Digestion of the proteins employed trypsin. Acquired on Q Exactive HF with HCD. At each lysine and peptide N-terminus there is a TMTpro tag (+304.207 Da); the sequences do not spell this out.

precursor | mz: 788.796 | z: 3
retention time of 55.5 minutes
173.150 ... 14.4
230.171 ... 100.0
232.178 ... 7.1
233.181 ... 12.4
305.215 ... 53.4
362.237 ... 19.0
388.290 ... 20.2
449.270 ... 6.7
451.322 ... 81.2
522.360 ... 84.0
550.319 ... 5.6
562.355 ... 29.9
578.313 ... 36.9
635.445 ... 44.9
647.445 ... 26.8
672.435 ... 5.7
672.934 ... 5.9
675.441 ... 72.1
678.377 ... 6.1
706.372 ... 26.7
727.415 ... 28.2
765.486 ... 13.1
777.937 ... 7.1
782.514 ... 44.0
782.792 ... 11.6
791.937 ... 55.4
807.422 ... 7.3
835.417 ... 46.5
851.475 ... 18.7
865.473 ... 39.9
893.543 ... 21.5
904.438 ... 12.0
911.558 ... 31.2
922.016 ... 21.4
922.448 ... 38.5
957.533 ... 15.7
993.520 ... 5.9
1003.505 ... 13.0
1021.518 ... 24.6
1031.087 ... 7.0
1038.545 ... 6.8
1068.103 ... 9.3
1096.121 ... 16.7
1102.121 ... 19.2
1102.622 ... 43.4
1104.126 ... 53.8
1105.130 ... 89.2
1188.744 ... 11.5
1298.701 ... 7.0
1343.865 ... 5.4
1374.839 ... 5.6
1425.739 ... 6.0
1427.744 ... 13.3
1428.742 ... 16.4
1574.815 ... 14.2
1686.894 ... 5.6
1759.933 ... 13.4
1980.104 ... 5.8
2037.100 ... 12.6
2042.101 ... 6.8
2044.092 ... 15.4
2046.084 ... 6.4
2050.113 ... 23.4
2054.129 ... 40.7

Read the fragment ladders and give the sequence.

For precursor m/z 788.796 and charge 3+: neutral mass 2363.366 Da.

y ladder, starting at 19.018 for water plus a proton, read from the C-terminus:
y1 451.322: +432.304 = K(+304.21)
y2 522.360: +71.038 = A
y3 635.445: +113.085 = L/I
y4 782.514: +147.069 = F
y5 911.558: +129.044 = E
y6 1343.865: +432.307 = K(+304.21)
Subtract the last y ion from the whole peptide (MH+): 1020.51 = an unresolved gap

b ions: N-terminus first, starting mass one proton (1.007):
b1 362.237: +361.230 = G with the terminal +304.21
b2 449.270: +87.033 = S
b3 578.313: +129.043 = E
b4 706.372: +128.059 = Q
b5 835.417: +129.045 = E
b6 922.448: +87.031 = S
b7 1021.518: +99.070 = V

The matched peptide reads GSEQESVKEFLAK and has a calculated mass of 2363.352 Da. The steps do not tell L from I, so the letters chosen there are not shown by the ladders.

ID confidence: confident
Interpreted peaks:
| m/z | ion |
|---|---|
| 305.215 | whole tag |
| 362.237 | b1+ |
| 449.270 | b2+ |
| 451.322 | y1+ |
| 522.360 | y2+ |
| 550.319 | a3+ |
| 562.355 | internal-KE |
| 578.313 | b3+ |
| 635.445 | y3+ |
| 672.435 | y6++ |
| 672.934 | y6++ isotope |
| 678.377 | a4+ |
| 706.372 | b4+ |
| 727.415 | b8++ |
| 765.486 | y8++ |
| 782.514 | y4+ |
| 782.792 | parent-H2O+++ |
| 791.937 | b9++ |
| 807.422 | a5+ |
| 835.417 | b5+ |
| 865.473 | b10++ |
| 893.543 | y5-H2O+ |
| 904.438 | b6-H2O+ |
| 911.558 | y5+ |
| 922.016 | b11++ |
| 922.448 | b6+ |
| 957.533 | b12++ |
| 993.520 | a7+ |
| 1003.505 | b7-H2O+ |
| 1021.518 | b7+ |
| 1343.865 | y6+ |